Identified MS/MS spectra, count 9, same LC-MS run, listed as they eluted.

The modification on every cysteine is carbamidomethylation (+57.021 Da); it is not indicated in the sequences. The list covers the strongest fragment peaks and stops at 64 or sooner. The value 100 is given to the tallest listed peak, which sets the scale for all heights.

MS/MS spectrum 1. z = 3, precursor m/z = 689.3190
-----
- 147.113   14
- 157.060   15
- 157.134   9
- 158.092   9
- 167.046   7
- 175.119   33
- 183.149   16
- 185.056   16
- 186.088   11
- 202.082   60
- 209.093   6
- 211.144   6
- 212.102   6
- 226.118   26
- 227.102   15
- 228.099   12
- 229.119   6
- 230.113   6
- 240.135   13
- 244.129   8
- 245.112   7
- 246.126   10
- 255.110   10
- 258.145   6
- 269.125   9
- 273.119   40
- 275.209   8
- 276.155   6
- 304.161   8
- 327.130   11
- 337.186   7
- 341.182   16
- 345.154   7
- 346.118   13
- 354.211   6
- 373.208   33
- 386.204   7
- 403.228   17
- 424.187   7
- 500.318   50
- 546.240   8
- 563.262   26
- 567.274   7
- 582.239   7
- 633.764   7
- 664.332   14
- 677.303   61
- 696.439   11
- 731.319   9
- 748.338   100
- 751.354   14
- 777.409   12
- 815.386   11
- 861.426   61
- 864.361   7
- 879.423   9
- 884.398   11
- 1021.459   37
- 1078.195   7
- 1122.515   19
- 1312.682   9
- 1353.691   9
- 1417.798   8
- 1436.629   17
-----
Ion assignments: y1 175.119 | y2 304.161 | y3 403.228 | y4 563.262 | y5 677.303 | y6 748.338 | y7 861.426 | y8 1021.459 | y9 1122.515 | y12 1436.629 | b2 202.082 | b3 273.119 | b4 386.204 | b8 815.386 | y1-NH3 158.092 | y4-NH3 546.240 | y6-NH3 731.319 | b2-NH3 185.056 | b3-H2O 255.110 | internal NA 186.088 | internal QT-H2O 212.102 | internal LD 229.119 | internal QT 230.113 | internal DK 244.129 | internal ANC 346.118
Likeliest peptide: SNALDKGEQTCLANCVER at M+1 (very high)

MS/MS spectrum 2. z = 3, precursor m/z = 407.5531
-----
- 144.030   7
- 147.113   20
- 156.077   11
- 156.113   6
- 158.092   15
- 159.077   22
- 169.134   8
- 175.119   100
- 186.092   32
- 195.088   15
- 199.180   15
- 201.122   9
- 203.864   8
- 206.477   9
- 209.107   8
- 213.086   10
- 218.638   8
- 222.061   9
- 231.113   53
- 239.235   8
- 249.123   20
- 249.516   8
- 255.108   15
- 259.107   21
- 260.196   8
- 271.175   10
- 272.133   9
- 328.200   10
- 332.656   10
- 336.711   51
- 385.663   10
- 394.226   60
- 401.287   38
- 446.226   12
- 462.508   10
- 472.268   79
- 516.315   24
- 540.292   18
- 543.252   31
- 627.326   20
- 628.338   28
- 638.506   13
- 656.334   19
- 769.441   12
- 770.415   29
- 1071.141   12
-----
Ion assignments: y1 175.119 | y3 401.287 | y4 516.315 | y5^2+ 336.711 | y6^2+ 394.226 | y8^2+ 472.268 | y1-NH3 158.092 | y2-NH3 271.175 | y5-NH3^2+ 328.200 | y6-NH3 770.415 | b2-H2O 259.107 | a2 249.123
Likeliest peptide: EFGVDRDLIR at M+1 (very high)

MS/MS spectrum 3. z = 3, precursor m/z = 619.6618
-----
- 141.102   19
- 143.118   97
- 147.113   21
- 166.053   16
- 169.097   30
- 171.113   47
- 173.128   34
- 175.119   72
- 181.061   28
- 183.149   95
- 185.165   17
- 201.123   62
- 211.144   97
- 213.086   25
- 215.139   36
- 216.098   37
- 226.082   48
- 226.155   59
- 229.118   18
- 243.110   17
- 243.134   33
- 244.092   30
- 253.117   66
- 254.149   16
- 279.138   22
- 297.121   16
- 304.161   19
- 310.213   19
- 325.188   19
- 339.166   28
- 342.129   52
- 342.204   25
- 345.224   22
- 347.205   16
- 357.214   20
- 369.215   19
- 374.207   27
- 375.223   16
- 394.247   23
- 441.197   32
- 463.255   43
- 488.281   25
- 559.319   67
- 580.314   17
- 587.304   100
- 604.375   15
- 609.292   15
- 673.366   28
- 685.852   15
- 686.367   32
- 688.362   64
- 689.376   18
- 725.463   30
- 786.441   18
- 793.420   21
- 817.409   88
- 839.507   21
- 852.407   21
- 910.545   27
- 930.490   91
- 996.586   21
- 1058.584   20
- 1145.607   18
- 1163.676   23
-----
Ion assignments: y1 175.119 | y2 304.161 | y4 488.281 | y5 559.319 | y6 688.362 | y7 817.409 | y8 930.490 | y9 1058.584 | y10 1145.607 | b2 244.092 | y12-NH3^2+ 685.852 | b2-H2O 226.082 | b3-H2O 339.166 | b5-H2O 580.314 | a2 216.098 | internal DIL 342.204
Likeliest peptide: QDILQNSKLEEAAIER (very high)

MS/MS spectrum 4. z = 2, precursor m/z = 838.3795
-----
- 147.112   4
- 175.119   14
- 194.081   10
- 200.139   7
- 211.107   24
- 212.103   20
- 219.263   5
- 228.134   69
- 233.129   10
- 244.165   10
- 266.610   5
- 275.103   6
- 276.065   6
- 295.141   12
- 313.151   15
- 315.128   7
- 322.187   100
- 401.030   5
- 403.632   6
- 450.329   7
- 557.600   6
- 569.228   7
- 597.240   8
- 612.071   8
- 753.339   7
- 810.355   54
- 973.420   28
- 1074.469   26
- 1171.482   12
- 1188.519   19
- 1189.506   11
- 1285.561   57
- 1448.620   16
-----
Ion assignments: y1 175.119 | y2 322.187 | y4 597.240 | y6 753.339 | y7 810.355 | y8 973.420 | y9 1074.469 | y10 1188.519 | y11 1285.561 | y12 1448.620 | b2 228.134 | y10-NH3 1171.482 | b2-NH3 211.107 | a2 200.139 | internal PN 212.103 | internal CD 276.065 | internal PNT-H2O 295.141 | internal PNT 313.151
Likeliest peptide: VQYPNTYGGVCDFR (very high)

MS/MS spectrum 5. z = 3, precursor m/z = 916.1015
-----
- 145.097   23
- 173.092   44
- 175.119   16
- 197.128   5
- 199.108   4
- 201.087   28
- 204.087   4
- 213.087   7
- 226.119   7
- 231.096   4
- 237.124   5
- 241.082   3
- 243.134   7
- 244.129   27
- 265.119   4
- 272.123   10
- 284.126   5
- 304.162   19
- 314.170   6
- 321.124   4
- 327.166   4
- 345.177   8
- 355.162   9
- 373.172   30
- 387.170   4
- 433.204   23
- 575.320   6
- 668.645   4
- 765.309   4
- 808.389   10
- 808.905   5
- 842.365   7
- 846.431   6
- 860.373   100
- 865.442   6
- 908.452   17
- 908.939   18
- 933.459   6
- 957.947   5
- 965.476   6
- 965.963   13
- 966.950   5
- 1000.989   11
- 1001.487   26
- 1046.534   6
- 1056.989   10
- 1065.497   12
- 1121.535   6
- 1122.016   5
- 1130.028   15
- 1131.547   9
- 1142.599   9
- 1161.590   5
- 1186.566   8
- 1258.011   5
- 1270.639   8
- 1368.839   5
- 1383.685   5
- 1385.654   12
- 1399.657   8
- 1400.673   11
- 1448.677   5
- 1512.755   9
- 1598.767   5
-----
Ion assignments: y1 175.119 | y2 304.162 | y3 433.204 | y7 860.373 | y14^2+ 808.389 | y16^2+ 908.452 | y17^2+ 965.476 | y18^2+ 1000.989 | y19^2+ 1065.497 | y20^2+ 1130.028 | y21^2+ 1186.566 | b2 173.092 | b3 244.129 | b4 373.172 | y7-H2O 842.365 | y19-NH3^2+ 1056.989 | b3-H2O 226.119 | b4-H2O 355.162 | a2 145.097 | a4 345.177 | internal AE 201.087 | internal DP 213.087 | internal EI 243.134 | internal AAE 272.123 | internal AEI 314.170 | y18^2+ M+1 1001.487
Likeliest peptide: TAAEIEEANSINVASLRDPQSDEER at M+2 (very high)

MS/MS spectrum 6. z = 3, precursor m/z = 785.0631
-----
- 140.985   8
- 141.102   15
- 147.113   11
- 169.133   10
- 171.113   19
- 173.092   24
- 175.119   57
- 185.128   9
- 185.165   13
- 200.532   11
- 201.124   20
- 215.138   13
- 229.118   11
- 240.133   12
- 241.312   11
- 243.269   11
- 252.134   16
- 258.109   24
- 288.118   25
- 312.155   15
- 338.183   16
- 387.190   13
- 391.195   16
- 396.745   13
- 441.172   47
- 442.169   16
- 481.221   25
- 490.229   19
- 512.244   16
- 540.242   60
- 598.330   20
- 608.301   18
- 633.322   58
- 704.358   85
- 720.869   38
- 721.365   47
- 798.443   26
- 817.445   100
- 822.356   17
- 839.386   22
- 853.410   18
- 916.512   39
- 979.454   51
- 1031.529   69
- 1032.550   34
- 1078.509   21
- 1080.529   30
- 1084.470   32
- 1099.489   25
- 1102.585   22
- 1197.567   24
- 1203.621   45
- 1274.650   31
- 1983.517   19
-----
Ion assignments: y1 175.119 | y5 633.322 | y6 704.358 | y7 817.445 | y8 916.512 | y9 1031.529 | y10 1102.585 | y11 1203.621 | y12 1274.650 | b4 441.172 | b5 540.242 | b10 979.454 | b10^2+ 490.229 | b11 1078.509 | b10-H2O^2+ 481.221 | b22-H2O^2+ 1080.529 | a5 512.244 | internal VA 171.113 | internal AT 173.092 | internal LA 185.128 | internal TAD 288.118 | internal TADV 387.190
Likeliest peptide: SESHVPSPTGVATADVLASEIER at M+1 (very high)

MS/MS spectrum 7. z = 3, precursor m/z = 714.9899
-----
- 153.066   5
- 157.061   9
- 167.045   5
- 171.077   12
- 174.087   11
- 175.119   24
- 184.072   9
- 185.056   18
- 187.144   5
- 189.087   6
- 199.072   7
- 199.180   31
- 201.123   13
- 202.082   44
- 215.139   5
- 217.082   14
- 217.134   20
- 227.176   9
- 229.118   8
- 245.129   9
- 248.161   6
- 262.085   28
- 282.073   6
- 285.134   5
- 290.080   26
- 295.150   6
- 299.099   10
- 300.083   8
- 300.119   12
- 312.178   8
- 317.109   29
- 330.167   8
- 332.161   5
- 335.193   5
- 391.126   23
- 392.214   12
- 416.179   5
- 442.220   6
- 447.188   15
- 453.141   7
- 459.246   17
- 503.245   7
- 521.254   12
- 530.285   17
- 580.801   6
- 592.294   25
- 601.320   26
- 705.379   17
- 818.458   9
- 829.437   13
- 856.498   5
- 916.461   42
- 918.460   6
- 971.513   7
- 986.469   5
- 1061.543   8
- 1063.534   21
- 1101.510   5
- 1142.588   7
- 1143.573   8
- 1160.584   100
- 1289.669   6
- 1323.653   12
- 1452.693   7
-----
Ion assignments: y1 175.119 | y2 312.178 | y3 459.246 | y4 530.285 | y5 601.320 | y7 829.437 | y8 916.461 | y9 1063.534 | y10 1160.584 | y10^2+ 580.801 | y11 1323.653 | y12 1452.693 | b2 202.082 | b3 317.109 | y2-NH3 295.150 | y3-NH3 442.220 | b2-H2O 184.072 | b2-NH3 185.056 | b3-H2O 299.099 | b3-NH3 300.083 | a2 174.087 | internal IT-CO 187.144 | internal DI-CO 201.123 | internal IT 215.139 | internal PF-CO 217.134 | internal DI 229.118 | internal PF 245.129 | internal TC 262.085 | internal FH 285.134 | internal CE 290.080 | internal DIT 330.167 | internal PFS 332.161 | internal TCE 391.126 | internal PFSD 447.188 | internal CEY 453.141
Likeliest peptide: NSDITCEYPFSDLAAFHR (very high)

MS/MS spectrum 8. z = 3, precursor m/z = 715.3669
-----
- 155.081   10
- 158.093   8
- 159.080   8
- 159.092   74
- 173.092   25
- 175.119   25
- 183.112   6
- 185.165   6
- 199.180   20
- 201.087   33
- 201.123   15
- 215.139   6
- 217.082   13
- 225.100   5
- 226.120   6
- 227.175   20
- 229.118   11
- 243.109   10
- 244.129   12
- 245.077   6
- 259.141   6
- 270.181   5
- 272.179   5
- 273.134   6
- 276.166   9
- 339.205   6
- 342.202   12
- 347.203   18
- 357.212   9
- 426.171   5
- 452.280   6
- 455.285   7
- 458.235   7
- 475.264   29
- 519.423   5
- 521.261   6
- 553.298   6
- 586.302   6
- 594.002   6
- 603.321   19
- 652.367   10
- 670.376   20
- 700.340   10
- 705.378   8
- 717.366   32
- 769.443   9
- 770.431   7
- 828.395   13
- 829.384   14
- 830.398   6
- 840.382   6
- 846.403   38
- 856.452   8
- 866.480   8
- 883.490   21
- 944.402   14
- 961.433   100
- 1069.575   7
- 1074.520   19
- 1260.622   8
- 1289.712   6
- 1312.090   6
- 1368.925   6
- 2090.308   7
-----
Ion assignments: y1 175.119 | y2 276.166 | y3 347.203 | y4 475.264 | y5 603.321 | y6 717.366 | y7 846.403 | y8 961.433 | y9 1074.520 | b2 201.087 | b6 670.376 | b7 769.443 | b8 883.490 | b9 1069.575 | y1-NH3 158.093 | y2-NH3 259.141 | y4-NH3 458.235 | y6-NH3 700.340 | y7-H2O 828.395 | y7-NH3 829.384 | y8-NH3 944.402 | b6-H2O 652.367 | a2 173.092 | internal ID-CO 201.123 | internal DE-CO 217.082 | internal ID 229.118 | internal NQ 243.109 | internal DK 244.129 | internal DE 245.077 | internal IDK 357.212 | immonium W 159.092
Likeliest peptide: AEIDKIVNWLDENQQATR at M+1 (very high)

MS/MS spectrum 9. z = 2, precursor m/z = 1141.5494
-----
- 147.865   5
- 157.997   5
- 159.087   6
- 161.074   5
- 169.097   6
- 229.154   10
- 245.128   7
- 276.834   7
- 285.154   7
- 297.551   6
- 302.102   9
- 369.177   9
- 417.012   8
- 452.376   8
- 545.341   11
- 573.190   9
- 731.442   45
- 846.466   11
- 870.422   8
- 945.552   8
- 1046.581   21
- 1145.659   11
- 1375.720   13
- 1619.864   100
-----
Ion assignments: y5 545.341 | y7 731.442 | y8 846.466 | y9 945.552 | y10 1046.581 | y11 1145.659 | y15 1619.864 | a2 161.074 | internal PF 245.128
Likeliest peptide: GMEGDATPFTEVTVDSVSGLLR at M+1 (high)

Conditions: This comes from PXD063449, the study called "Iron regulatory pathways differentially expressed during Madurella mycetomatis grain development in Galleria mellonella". The sample derives from Madurella mycetomatis. Experimental condition: strain: MM55; material: mycelia; treatment: iron limitation; time: 7 days; medium: iron-deplete yeast nitrogen base with glucose and glutamine, pH 6.5; extract: SDS lysate, FASP tryptic digest. enzyme=trypsin. Fragmentation: HCD; instrument: Q Exactive.